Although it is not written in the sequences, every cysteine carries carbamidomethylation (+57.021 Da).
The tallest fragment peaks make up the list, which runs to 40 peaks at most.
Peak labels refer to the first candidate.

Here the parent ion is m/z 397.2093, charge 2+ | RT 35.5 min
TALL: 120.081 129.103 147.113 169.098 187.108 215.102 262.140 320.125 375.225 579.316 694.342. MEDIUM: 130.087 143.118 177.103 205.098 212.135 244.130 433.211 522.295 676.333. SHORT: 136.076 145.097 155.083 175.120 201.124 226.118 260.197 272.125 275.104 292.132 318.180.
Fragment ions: y1 +K = 147.113 | y2 +D = 262.140 | y3 +L = 375.225 | y4 +F = 522.295 | y5 +G = 579.316 | y6 +D = 694.342 | b2 +VD = 215.102 | b3 +G = 272.125 | y1-H2O = 129.103 | y1-NH3 = 130.087 | y6-H2O = 676.333 | a2 = 187.108 | a3 = 244.130 | internal GF-CO = 177.103 | internal GF = 205.098 | internal GFL = 318.180 | internal DGF = 320.125 | internal DGFL = 433.211 | F immonium = 120.081
Call: VDGFLDK
Est. probability: 99%
Alternative assignments: n/a
Modifications: none
Chemical formula: C36H56N8O12
Precursor error: +2.9 ppm
Intensity explained: 88%
Bonds covered: 6 of 6
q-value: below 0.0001
From protein: HlyD family secretion protein (BruAb2_0846, Q577E6)
Protein positions: 96-102
Species: Brucella abortus
Observed mass: 792.404 Da

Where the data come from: The sample derives from Brucella abortus. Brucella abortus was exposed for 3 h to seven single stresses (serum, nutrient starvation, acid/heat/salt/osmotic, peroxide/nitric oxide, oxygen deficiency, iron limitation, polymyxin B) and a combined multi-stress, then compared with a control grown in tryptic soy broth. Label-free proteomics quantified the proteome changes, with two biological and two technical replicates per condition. Sample details: strain: 104-M; material: cells. For digestion, trypsin was used. The instrument in this experiment was Q Exactive.